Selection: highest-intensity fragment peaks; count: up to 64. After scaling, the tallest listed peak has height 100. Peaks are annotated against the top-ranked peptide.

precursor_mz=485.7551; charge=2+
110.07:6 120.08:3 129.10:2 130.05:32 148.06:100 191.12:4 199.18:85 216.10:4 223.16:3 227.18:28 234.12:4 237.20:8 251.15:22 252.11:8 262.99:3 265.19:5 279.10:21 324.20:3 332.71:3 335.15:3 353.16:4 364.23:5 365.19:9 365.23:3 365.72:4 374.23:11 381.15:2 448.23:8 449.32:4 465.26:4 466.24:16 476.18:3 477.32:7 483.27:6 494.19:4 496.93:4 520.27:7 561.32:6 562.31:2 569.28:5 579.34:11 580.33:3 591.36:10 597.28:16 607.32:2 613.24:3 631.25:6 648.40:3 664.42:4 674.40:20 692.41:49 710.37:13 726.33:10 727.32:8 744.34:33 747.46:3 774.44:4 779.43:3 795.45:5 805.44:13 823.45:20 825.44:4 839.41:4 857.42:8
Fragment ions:
| m/z | ion |
|---|---|
| 148.06 | y1 |
| 279.10 | y2 |
| 494.19 | y4 |
| 631.25 | y5 |
| 744.34 | y6 |
| 857.42 | y7 |
| 227.18 | b2 |
| 477.32 | b4 |
| 591.36 | b5 |
| 692.41 | b6 |
| 823.45 | b7 |
| 130.05 | y1-H2O |
| 476.18 | y4-H2O |
| 613.24 | y5-H2O |
| 726.33 | y6-H2O |
| 839.41 | y7-H2O |
| 674.40 | b6-H2O |
| 805.44 | b7-H2O |
| 199.18 | a2 |
| 449.32 | a4 |
| 664.42 | a6 |
| 795.45 | a7 |
| 216.10 | int(NT) |
| 223.16 | int(LH-CO) |
| 251.15 | int(LH) |
| 252.11 | int(HN) |
| 335.15 | int(HNT-H2O) |
| 353.16 | int(HNT) |
| 364.23 | int(ILH) |
| 466.24 | int(LHNT) |
| 110.07 | imm H |
Top hit: IILHNTME [0.99]
Chemical formula: C42H71N11O13S
Calculated monoisotopic mass: 969.4954 Da
Mass error: +0.3 ppm
Explained intensity: 75%
Bond coverage: 7 of 7
Neutral mass: 969.496 Da
Order not fixed by the main ion series: none

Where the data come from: This one is from Homo sapiens. Precursor fragmentation: HCD.